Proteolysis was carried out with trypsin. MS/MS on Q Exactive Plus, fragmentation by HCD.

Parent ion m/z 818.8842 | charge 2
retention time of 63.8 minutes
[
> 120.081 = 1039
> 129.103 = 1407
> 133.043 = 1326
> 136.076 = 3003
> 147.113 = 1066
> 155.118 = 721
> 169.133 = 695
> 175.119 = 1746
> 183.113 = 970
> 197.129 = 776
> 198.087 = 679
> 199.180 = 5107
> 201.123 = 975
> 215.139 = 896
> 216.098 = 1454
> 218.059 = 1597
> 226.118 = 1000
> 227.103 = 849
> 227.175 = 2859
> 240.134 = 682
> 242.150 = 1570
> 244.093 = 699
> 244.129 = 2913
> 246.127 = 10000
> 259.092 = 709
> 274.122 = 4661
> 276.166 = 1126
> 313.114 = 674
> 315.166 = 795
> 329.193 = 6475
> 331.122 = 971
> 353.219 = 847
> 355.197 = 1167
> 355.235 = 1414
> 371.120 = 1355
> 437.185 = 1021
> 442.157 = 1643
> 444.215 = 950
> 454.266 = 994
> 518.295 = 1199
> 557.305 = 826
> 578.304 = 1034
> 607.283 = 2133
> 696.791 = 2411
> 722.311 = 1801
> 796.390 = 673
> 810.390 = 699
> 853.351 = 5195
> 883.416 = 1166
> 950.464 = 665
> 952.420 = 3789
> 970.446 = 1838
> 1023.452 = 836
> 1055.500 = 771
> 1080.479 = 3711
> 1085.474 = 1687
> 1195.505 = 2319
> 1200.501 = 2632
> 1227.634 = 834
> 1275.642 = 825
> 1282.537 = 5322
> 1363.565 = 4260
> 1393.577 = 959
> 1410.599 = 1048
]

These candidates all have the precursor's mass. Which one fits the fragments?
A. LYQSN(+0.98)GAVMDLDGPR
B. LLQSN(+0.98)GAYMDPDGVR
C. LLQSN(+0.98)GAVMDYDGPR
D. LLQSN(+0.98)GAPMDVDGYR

C, LLQSN(+0.98)GAVMDYDGPR.

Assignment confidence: 99%
Peak annotations: 136.076 (imm(Y)) | 175.119 (y1+) | 198.087 (internal-QS-H2O) | 199.180 (a2+) | 216.098 (internal-QS) | 227.175 (b2+) | 242.150 (internal-LQ) | 244.093 (internal-N(+0.98)GA) | 313.114 (internal-QSN(+0.98)-H2O) | 329.193 (y3+) | 331.122 (internal-QSN(+0.98)) | 355.235 (b3+) | 444.215 (y4+) | 607.283 (y5+) | 696.791 (y13-H2O++) | 722.311 (y6+) | 853.351 (y7+) | 952.420 (y8+) | 1023.452 (y9+) | 1080.479 (y10+) | 1195.505 (y11+) | 1282.537 (y12+) | 1393.577 (y13-NH3+) | 1410.599 (y13+)